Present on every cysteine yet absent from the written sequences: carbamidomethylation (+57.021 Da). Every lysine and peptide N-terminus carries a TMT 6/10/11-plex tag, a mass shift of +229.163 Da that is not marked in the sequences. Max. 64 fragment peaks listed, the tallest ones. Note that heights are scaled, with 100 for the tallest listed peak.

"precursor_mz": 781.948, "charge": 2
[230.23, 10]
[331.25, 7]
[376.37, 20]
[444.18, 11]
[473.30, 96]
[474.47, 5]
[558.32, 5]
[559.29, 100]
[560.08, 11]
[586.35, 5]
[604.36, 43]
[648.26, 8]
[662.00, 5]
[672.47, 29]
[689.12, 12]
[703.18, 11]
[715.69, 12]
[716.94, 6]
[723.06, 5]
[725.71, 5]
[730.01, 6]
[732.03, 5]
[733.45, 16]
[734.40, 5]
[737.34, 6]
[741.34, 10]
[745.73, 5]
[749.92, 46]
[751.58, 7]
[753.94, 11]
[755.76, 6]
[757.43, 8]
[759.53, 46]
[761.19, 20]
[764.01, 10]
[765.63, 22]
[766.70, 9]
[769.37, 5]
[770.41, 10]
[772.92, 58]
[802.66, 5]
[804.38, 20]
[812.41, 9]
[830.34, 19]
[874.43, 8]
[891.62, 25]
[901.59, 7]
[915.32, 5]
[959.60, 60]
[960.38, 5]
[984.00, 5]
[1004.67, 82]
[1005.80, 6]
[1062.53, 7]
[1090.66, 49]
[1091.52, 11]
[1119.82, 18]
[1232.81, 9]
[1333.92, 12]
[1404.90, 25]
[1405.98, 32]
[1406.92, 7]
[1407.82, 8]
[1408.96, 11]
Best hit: TLDLSAEMPK
P(correct): 99%
Modifications: only the fixed ones
Elemental formula: C63[13C]8H121N13[15N]2O21S
Cleavages seen: 9 of 9
Order taken from the database: none
What each peak is:
[230.23, 10] [?]
[331.25, 7] [b1]
[376.37, 20] [y1]
[444.18, 11] [b2]
[473.30, 96] [y2]
[474.47, 5] [y2 13C]
[558.32, 5] [?]
[559.29, 100] [b3]
[560.08, 11] [?]
[586.35, 5] [y3-18]
[604.36, 43] [y3]
[648.26, 8] [?]
[662.00, 5] [?]
[672.47, 29] [b4]
[689.12, 12] [?]
[703.18, 11] [?]
[715.69, 12] [?]
[716.94, 6] [?]
[723.06, 5] [?]
[725.71, 5] [?]
[730.01, 6] [?]
[732.03, 5] [?]
[733.45, 16] [y4]
[734.40, 5] [y4 13C]
[737.34, 6] [?]
[741.34, 10] [b5-18]
[745.73, 5] [?]
[749.92, 46] [?]
[751.58, 7] [?]
[753.94, 11] [?]
[755.76, 6] [?]
[757.43, 8] [?]
[759.53, 46] [b5]
[761.19, 20] [?]
[764.01, 10] [?]
[765.63, 22] [?]
[766.70, 9] [?]
[769.37, 5] [?]
[770.41, 10] [?]
[772.92, 58] [p-18^2+]
[802.66, 5] [a6]
[804.38, 20] [y5]
[812.41, 9] [b6-18]
[830.34, 19] [b6]
[874.43, 8] [y6-17]
[891.62, 25] [y6]
[901.59, 7] [?]
[915.32, 5] [?]
[959.60, 60] [b7]
[960.38, 5] [?]
[984.00, 5] [?]
[1004.67, 82] [y7]
[1005.80, 6] [y7 13C]
[1062.53, 7] [?]
[1090.66, 49] [b8]
[1091.52, 11] [b8 13C]
[1119.82, 18] [y8]
[1232.81, 9] [y9]
[1333.92, 12] [?]
[1404.90, 25] [?]
[1405.98, 32] [?]
[1406.92, 7] [?]
[1407.82, 8] [?]
[1408.96, 11] [?]

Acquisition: The biological material was derived from Paratrimastix pyriformis. Experimental condition: material: cells; tmt channels: differential centrifugation subcellular fractions (LOPIT). Proteins were subjected to digestion with trypsin. Instrument: Orbitrap Fusion, CID. Fragments were measured at unit resolution, so match them within 0.5 m/z.